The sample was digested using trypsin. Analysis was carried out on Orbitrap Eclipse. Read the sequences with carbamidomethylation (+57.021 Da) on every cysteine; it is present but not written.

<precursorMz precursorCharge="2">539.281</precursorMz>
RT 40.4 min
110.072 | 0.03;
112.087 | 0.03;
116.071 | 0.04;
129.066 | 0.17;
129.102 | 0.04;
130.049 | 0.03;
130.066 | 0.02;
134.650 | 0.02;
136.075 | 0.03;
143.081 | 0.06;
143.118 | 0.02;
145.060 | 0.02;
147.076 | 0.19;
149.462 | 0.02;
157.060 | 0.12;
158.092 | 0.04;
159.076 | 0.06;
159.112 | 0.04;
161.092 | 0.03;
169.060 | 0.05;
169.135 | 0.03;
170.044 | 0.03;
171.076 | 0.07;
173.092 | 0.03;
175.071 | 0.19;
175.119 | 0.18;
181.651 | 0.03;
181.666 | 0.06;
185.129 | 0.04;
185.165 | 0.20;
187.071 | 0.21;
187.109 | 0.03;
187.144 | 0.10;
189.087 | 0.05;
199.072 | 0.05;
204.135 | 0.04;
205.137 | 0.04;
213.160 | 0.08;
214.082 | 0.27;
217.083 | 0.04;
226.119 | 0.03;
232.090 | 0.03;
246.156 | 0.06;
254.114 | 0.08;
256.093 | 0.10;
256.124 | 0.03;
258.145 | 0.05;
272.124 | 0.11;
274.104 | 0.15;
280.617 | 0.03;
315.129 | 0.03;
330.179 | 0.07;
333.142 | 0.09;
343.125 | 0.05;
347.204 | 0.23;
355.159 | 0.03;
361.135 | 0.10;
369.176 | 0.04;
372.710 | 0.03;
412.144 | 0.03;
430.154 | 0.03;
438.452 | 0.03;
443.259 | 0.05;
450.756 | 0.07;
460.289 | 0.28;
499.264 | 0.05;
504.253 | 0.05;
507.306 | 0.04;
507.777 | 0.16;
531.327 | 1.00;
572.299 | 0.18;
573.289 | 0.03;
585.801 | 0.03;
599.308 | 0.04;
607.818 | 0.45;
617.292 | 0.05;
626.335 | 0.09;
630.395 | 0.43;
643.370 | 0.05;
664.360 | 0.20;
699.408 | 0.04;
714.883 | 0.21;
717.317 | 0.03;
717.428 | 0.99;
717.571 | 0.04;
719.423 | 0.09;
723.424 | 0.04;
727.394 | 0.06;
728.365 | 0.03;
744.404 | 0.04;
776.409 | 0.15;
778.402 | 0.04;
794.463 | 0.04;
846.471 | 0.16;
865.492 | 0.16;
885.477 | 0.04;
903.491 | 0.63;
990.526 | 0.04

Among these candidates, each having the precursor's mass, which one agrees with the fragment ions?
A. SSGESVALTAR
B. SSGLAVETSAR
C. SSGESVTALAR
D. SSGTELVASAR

A (SSGESVALTAR).

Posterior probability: 99%
Ion assignments: 175.12 y1, 246.16 y2, 347.20 y3, 460.29 y4, 531.33 y5, 630.40 y6, 717.43 y7, 846.47 y8, 903.49 y9, 990.53 y10, 175.07 b2, 232.09 b3, 361.14 b4, 158.09 y1-NH3, 330.18 y3-NH3, 443.26 y4-NH3, 699.41 y7-H2O, 885.48 y9-H2O, 157.06 b2-H2O, 214.08 b3-H2O, 343.13 b4-H2O, 430.15 b5-H2O, 147.08 a2, 333.14 a4, 145.06 int(SG), 159.08 int(GE-CO), 159.11 int(SV-CO), 169.06 int(GE-H2O), 173.09 int(TA), 185.13 int(AL), 187.07 int(GE), 187.11 int(SV), 189.09 int(ES-CO), 199.07 int(ES-H2O), 217.08 int(ES), 256.09 int(SGE-H2O), 258.15 int(SVA), 274.10 int(SGE), 112.09 immonium R-NH3